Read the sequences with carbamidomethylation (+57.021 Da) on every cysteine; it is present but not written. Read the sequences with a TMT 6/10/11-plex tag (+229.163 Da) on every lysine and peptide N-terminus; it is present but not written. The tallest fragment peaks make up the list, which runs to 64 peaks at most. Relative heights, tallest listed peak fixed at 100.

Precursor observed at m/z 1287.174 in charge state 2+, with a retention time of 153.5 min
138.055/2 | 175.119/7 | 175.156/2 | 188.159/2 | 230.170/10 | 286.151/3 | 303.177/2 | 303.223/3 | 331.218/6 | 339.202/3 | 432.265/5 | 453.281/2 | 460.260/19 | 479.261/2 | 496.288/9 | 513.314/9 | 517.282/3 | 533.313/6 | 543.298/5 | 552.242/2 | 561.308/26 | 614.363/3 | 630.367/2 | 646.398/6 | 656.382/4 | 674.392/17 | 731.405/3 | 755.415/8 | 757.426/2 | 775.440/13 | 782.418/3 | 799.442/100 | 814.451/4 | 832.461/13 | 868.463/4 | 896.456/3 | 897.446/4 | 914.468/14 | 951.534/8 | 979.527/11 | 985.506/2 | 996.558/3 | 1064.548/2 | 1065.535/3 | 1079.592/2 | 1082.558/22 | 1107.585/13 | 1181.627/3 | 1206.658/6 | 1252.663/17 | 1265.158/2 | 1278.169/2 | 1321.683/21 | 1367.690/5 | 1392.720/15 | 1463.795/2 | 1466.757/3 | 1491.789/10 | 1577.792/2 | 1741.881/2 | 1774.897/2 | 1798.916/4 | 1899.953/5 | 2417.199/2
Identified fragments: 175.119 (y1+ +R) | 303.177 (y2+ +Q) | 513.314 (y4+ +PI) | 614.363 (y5+ +T) | 799.442 (y7+ +GQ) | 914.468 (y8+ +N[Deamidated]) | 985.506 (y9+ +A) | 1082.558 (y10+ +P) | 1181.627 (y11+ +V) | 1252.663 (y12+ +A) | 1367.690 (y13+ +D) | 1466.757 (y14+ +V) | 1741.881 (y16+ +FQ) | 1798.916 (y17+ +G) | 1899.953 (y18+ +T) | 331.218 (b1+ +T) | 460.260 (b2+ +E) | 561.308 (b3+ +T) | 674.392 (b4+ +I) | 775.440 (b5+ +T) | 832.461 (b6+ +G) | 979.527 (b7+ +F) | 1107.585 (b8+ +Q) | 1206.658 (b9+ +V) | 1321.683 (b10+ +D) | 1392.720 (b11+ +A) | 1491.789 (b12+ +V) | 1774.897 (b15+ +PAN[Deamidated]) | 286.151 (y2-NH3+) | 496.288 (y4-NH3+) | 782.418 (y7-NH3+) | 896.456 (y8-H2O+) | 897.446 (y8-NH3+) | 1064.548 (y10-H2O+) | 1065.535 (y10-NH3+) | 1577.792 (y15-NH3+) | 543.298 (b3-H2O+) | 656.382 (b4-H2O+) | 757.426 (b5-H2O+) | 814.451 (b6-H2O+) | 303.223 (a1+) | 432.265 (a2+) | 533.313 (a3+) | 646.398 (a4+) | 951.534 (a7+) | 1079.592 (a8+) | 1463.795 (a12+) | 1278.169 (precursor-H2O++) | 339.202 (PIQ internal) | 230.170 (intact tag)
Proposed sequence: TETITGFQVDAVPAN[Deamidated]GQTPIQR
Confidence in the match: almost certain, 99%
Other contenders: none
Modified residues: deamidation on N15
Formula: C109[13C]4H182N29[15N]O38
Matched intensity: 92%
Backbone bonds with an ion: 19 of 21
Source protein: Fibronectin (FN1, P02751)
Location: 1929-1950
Measured neutral mass: 2572.333 Da

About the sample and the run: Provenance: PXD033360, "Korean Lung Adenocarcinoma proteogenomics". The analysed material came from Homo sapiens. The sample: material: lung tissue; clinical group: never-smoker lung adenocarcinoma without EGFR or ALK alteration; extract: tryptic peptides, high-pH reversed-phase fraction, global proteome; fraction: 7. The proteins had been digested by trypsin. Instrument used: Q Exactive. Fragmentation used: HCD.